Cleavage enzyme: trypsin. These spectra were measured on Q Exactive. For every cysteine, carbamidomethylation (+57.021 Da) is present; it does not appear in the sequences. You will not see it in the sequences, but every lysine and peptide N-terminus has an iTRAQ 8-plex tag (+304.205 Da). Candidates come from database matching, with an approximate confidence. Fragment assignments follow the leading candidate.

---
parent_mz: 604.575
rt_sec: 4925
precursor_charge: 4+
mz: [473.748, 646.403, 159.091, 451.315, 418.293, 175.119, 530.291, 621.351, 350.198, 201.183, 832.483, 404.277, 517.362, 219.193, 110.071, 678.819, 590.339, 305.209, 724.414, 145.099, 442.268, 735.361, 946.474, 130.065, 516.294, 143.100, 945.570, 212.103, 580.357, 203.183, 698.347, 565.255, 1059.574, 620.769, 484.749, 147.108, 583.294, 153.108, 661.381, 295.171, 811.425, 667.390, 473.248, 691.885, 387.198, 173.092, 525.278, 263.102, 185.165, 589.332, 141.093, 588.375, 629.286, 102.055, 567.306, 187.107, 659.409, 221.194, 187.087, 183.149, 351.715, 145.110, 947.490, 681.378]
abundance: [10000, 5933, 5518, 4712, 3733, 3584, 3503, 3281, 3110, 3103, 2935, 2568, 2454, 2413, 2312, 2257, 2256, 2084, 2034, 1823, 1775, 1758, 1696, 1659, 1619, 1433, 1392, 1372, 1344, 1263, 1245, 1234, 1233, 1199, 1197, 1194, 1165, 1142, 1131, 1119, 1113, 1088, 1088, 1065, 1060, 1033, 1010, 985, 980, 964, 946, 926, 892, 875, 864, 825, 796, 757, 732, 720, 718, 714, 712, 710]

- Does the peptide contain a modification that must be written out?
  Yes, list deamidation on N5.

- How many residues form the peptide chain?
  16 residues long.

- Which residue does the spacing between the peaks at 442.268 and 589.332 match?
  Delta = 147.064; match: phenylalanine (F) (residue mass 147.068).

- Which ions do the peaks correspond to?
  - 451.315: y1+ +K
- 580.357: y2+ +E
- 667.390: y3+ +S
- 724.414: y4+ +G
- 442.268: b1+ +H
- 589.332: b2+ +F
- 295.171: b2++
- 351.715: b3++ +L
- 473.748: b5++ +EN[+0.9840]
- 1059.574: b6+ +L
- 530.291: b6++
- 621.351: b8-H2O++
- 102.055: immonium E
- 110.071: immonium H
- 305.209: cleaved tag

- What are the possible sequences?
  - HFLEN[+0.9840]LVTAFDVGSEK | firm, 98%

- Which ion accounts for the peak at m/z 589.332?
  m/z 589.332 is b2+: the first 2 residues (HF), charge 1+.

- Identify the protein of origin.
  Collagen alpha-1(XIV) chain (COL14A1, Q05707), residues 179 to 194.